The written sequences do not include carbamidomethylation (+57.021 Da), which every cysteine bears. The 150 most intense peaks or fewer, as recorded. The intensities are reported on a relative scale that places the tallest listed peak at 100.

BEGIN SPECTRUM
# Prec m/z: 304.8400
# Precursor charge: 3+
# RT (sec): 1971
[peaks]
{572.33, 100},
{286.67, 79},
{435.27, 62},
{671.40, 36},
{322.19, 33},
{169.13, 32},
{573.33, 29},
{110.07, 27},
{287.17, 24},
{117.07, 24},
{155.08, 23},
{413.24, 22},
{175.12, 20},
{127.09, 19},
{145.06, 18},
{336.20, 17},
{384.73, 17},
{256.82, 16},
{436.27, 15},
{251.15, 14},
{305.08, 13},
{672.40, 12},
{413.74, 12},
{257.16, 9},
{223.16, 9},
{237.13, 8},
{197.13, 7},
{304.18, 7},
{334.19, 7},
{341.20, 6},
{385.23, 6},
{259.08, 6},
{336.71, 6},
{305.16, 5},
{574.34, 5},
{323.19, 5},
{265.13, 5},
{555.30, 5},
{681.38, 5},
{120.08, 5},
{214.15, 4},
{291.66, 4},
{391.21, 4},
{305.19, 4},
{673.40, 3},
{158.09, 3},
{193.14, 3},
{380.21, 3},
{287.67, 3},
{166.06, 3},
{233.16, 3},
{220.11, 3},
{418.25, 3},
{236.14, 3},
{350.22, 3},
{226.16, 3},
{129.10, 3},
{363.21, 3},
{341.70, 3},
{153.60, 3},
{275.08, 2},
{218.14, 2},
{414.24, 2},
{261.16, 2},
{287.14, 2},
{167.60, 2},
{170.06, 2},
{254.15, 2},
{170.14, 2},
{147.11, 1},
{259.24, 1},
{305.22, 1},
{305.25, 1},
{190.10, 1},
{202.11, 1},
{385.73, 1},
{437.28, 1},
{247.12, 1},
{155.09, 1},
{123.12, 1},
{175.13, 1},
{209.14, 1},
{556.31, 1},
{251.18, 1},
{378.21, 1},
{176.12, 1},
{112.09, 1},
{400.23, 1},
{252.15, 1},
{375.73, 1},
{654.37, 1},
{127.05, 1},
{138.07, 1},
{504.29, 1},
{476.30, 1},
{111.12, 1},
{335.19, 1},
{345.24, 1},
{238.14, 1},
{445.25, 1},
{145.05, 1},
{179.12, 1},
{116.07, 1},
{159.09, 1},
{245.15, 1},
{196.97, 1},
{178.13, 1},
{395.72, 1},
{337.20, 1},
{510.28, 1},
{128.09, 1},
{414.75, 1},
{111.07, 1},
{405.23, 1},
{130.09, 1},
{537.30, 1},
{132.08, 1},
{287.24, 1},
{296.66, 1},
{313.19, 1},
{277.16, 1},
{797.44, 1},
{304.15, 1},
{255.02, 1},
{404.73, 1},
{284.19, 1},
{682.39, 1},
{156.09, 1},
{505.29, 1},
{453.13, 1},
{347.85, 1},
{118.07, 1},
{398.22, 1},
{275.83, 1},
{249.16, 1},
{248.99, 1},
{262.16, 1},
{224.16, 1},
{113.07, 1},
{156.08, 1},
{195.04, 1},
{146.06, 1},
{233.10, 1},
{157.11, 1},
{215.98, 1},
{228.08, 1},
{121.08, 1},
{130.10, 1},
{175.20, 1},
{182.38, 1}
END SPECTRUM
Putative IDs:
1. SGPVHLFR	firm
PTMs: none; Calculated monoisotopic mass: 911.4977 Da; Mass error: +0.5 ppm; Matched intensity: 85%; Bond coverage: 7 of 7; From protein: N-acetylglucosamine-1-phosphotransferase subunit gamma (GNPTG, Q9UJJ9); Species: Homo sapiens
Peak annotations: [(110.07, "Imm-H"), (111.07, "Imm-H isotope"), (112.09, "Imm-R-NH3"), (117.07, "a2+"), (118.07, "a2+ isotope"), (120.08, "Imm-F"), (121.08, "Imm-F isotope"), (127.05, "b2-H2O+"), (127.09, "GP-CO internal"), (128.09, "GP-CO internal isotope"), (145.06, "b2+"), (146.06, "b2+ isotope"), (155.08, "GP internal"), (156.09, "GP internal isotope"), (157.11, "y1-H2O+"), (158.09, "y1-NH3+"), (169.13, "PV-CO internal"), (170.14, "PV-CO internal isotope"), (175.12, "y1+"), (176.12, "y1+ isotope"), (197.13, "PV internal"), (209.14, "VH-CO internal"), (218.14, "y3++"), (223.16, "HL-CO internal"), (224.16, "HL-CO internal isotope"), (233.16, "LF-CO internal"), (237.13, "VH internal"), (238.14, "VH internal isotope"), (251.15, "HL internal"), (252.15, "HL internal isotope"), (254.15, "GPV internal"), (256.82, "y6+++"), (257.16, "y6+++ isotope"), (261.16, "LF internal"), (275.83, "y7+++"), (286.67, "y4++"), (287.17, "y4++ isotope"), (287.67, "y4++ 2nd isotope"), (322.19, "y2+"), (323.19, "y2+ isotope"), (334.19, "PVH internal"), (335.19, "PVH internal isotope"), (336.20, "y5++"), (336.71, "y5++ isotope"), (337.20, "y5++ 2nd isotope"), (350.22, "VHL internal"), (384.73, "y6++"), (385.23, "y6++ isotope"), (385.73, "y6++ 2nd isotope"), (391.21, "GPVH internal"), (398.22, "HLF internal"), (404.73, "y7-NH3++"), (413.24, "y7++"), (413.74, "y7++ isotope"), (414.24, "y7++ 2nd isotope"), (418.25, "y3-NH3+"), (435.27, "y3+"), (436.27, "y3+ isotope"), (437.28, "y3+ 2nd isotope"), (555.30, "y4-NH3+"), (556.31, "y4-NH3+ isotope"), (572.33, "y4+"), (573.33, "y4+ isotope"), (574.34, "y4+ 2nd isotope"), (654.37, "y5-NH3+"), (671.40, "y5+"), (672.40, "y5+ isotope"), (673.40, "y5+ 2nd isotope")]

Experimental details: This sample is of Homo sapiens origin. Fragmentation = HCD.